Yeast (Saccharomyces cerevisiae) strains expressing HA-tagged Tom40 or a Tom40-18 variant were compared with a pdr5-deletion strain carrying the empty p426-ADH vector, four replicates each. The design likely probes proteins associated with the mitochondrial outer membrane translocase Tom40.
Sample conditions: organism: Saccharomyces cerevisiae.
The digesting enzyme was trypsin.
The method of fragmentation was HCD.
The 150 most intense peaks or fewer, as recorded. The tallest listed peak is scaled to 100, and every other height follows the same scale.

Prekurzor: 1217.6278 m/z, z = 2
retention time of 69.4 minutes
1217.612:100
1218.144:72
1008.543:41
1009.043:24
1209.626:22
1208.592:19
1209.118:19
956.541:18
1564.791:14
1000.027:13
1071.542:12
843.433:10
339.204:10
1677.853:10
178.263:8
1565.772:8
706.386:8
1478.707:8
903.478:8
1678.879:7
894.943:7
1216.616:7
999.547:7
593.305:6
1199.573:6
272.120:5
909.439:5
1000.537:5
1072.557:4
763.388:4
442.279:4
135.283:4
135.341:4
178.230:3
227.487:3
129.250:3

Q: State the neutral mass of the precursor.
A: From (m/z − 1.00728) × 2 we get 2433.241 Da.

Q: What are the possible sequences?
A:
- STTEPIQLNNKHDLHLRPGTY, probability 99%

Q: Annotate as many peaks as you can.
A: 1008.543 y17(2+), 1009.043 y17(2+) M+1, 1209.626 precursor-NH3(2+) M+1, 1208.592 y10, 1209.118 precursor-NH3(2+), 956.541 y8, 1564.791 y13, 1000.027 y17-NH3(2+), 1071.542 y9, 843.433 y7, 339.204 PIQ internal, 1677.853 y14, 706.386 y6, 1478.707 b13, 903.478 y15(2+), 894.943 y15-NH3(2+), 999.547 b17(2+), 593.305 y5, 272.120 b3-H2O, 1000.537 y17-NH3(2+) M+1

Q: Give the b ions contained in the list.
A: b13 and b17.

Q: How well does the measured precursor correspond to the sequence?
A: The m/z calculates to 1217.6273, so the error is +0.4 ppm.